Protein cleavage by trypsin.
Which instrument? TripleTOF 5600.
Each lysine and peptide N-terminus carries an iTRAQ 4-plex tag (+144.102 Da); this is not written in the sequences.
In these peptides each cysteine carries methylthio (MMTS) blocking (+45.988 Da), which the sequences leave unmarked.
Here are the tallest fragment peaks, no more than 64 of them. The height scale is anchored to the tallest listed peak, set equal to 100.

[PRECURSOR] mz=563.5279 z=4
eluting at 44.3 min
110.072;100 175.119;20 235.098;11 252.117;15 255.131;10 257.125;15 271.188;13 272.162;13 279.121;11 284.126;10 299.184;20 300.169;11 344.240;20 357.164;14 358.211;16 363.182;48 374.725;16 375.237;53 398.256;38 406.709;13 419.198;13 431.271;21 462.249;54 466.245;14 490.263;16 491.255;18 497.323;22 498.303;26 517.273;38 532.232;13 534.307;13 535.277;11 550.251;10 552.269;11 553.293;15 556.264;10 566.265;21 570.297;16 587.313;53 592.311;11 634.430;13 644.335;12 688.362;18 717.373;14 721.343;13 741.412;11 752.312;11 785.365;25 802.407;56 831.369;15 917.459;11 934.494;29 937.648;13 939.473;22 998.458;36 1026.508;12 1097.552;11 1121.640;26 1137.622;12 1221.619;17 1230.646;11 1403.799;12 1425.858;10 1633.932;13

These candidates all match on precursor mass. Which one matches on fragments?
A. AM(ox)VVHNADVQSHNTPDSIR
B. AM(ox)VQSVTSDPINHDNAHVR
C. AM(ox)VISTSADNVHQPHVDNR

It is A, AM(ox)VVHNADVQSHNTPDSIR.

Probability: 0.99
Fragment matches: {"110.07": "imm(H)", "802.41": "y7", "462.25": "b3", "587.31": "y5", "375.24": "y3", "363.18": "b2", "939.47": "y8", "497.32": "b4-CH4SO", "175.12": "y1", "299.18": "b2-CH4SO", "688.36": "y6", "358.21": "y3-NH3", "490.26": "y4", "570.30": "y5-NH3", "406.71": "b6++", "1026.51": "y9", "1097.55": "b9"}